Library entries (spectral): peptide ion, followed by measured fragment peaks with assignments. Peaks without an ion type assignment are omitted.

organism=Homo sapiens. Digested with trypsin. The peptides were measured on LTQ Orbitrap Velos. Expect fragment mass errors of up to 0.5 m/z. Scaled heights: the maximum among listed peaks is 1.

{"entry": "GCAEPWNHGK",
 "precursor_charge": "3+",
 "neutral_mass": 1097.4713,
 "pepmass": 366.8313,
 "data": {"132.94": [0.12, "a2"],"160.95": [0.21, "b2"],"232.03": [0.03, "b3"],"343.14": [0.03, "b4-H2O"],"369.69": [0.04, "y6²⁺"],"425.19": [0.04, "y7-H2O²⁺"],"434.16": [0.08, "y7²⁺"],"455.28": [0.02, "y4"],"469.71": [1.00, "y8²⁺"]}}
How sure: 99%

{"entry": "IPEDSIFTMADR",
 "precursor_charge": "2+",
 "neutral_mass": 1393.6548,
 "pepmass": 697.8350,
 "data": {"290.15": [0.01, "y2"],"361.21": [0.04, "y3"],"455.17": [0.06, "b4"],"492.16": [0.04, "y4"],"524.15": [0.02, "b5-H2O"],"542.14": [0.04, "b5"],"543.09": [0.01, "b5 M+1"],"593.20": [0.13, "y5"],"594.16": [0.04, "y5 M+1"],"637.23": [0.04, "b6-H2O"],"641.43": [1.00, "y11²⁺"],"655.26": [0.06, "b6"],"656.20": [0.02, "b6 M+1"],"688.70": [0.12, "precursor-H2O²⁺"],"740.30": [0.29, "y6"],"741.30": [0.09, "y6 M+1"],"802.37": [0.03, "b7"],"803.49": [0.01, "b7 M+1"],"853.38": [0.07, "y7"],"854.24": [0.02, "y7 M+1"],"903.40": [0.01, "b8"],"940.41": [0.10, "y8"],"941.39": [0.03, "y8 M+1"],"1055.43": [0.10, "y9"],"1056.44": [0.04, "y9 M+1"],"1105.51": [0.01, "b10"],"1184.48": [0.12, "y10"],"1185.46": [0.07, "y10 M+1"],"1220.58": [0.05, "b11"],"1221.49": [0.03, "b11 M+1"],"1281.55": [0.05, "y11"],"1282.52": [0.02, "y11 M+1"]}}
How sure: 99%